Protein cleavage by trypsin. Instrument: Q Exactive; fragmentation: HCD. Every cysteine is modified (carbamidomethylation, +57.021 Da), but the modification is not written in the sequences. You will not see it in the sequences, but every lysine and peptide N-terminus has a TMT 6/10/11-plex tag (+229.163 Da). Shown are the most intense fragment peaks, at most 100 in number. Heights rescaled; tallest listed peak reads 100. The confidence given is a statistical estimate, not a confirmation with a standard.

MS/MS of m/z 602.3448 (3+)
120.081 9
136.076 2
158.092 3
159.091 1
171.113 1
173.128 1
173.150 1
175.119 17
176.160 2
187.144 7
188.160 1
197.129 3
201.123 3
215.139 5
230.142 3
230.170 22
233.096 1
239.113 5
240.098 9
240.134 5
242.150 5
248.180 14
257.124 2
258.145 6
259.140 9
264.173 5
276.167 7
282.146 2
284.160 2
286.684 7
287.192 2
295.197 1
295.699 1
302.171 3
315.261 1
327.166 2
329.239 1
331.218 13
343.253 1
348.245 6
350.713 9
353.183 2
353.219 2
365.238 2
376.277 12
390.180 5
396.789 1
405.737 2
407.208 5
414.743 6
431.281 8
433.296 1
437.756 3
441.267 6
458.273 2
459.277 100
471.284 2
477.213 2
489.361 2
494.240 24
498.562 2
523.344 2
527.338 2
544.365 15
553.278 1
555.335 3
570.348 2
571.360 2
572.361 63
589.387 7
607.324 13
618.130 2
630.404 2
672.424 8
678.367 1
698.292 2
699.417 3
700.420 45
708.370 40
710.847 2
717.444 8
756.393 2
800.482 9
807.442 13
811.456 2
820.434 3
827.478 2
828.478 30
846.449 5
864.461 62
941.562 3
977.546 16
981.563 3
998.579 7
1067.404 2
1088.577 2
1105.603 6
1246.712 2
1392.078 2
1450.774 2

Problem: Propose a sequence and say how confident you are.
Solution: {"TQLQQLGVTLSMTR": 0.99}

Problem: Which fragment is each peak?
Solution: [(158.092, "y1-NH3+"), (171.113, "int(LG)"), (173.128, "int(VT-CO)"), (175.119, "y1+"), (187.144, "int(TL-CO)"), (197.129, "int(TL-H2O)"), (201.123, "int(VT)"), (215.139, "int(TL)"), (230.170, "tag ion"), (233.096, "int(MT)"), (240.134, "int(GVT-H2O)"), (242.150, "int(QL)"), (257.124, "int(QQ)"), (258.145, "int(GVT)"), (259.140, "y2-NH3+"), (276.167, "y2+"), (284.160, "int(TLS-H2O)"), (302.171, "int(TLS)"), (331.218, "b1+"), (390.180, "y3-NH3+"), (407.208, "y3+"), (431.281, "a2+"), (441.267, "b2-H2O+"), (459.277, "b2+"), (477.213, "y4-NH3+"), (494.240, "y4+"), (544.365, "a3+"), (555.335, "b3-NH3+"), (572.361, "b3+"), (607.324, "y5+"), (672.424, "a4+"), (700.420, "b4+"), (708.370, "y6+"), (800.482, "a5+"), (807.442, "y7+"), (811.456, "b5-NH3+"), (828.478, "b5+"), (846.449, "y8-H2O+"), (864.461, "y8+"), (941.562, "b6+"), (977.546, "y9+"), (981.563, "b7-NH3+"), (998.579, "b7+"), (1088.577, "y10-NH3+"), (1105.603, "y10+")]

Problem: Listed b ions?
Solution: b1, b2, b3, b4, b5, b6 and b7.

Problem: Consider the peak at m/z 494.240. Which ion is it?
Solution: The peak at m/z 494.240 belongs to y4+, i.e. the last 4 residues (SMTR), charge 1+.

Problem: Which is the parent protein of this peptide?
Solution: Nucleoporin p54 (NUP54, Q7Z3B4), residues 272 to 285.